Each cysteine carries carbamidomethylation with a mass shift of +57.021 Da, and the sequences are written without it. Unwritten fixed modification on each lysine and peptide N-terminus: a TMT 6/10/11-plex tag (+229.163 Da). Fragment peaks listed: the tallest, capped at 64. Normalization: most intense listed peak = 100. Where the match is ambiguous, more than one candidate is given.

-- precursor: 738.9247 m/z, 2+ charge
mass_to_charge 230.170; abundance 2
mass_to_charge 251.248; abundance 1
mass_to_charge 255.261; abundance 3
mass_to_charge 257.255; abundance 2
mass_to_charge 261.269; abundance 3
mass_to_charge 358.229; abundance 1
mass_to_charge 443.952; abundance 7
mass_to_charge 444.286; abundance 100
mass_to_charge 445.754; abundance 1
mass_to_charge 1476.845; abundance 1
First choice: QLNDSNLSK (tentative)
Fragment assignments: 358.229 b1; 1476.845 precursor; 230.170 intact tag

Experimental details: Sample organism: Mytilus galloprovincialis. Sample conditions: run type: fraction series; material: gills; mixed conditions: control, solvent control (acetone) and TDCPP 10 µg/L at 7 and 28 days; extract: high pH reversed-phase peptide fraction; fraction: fraction 5. Proteins were subjected to digestion with trypsin. Spectrometer: LTQ Orbitrap Elite.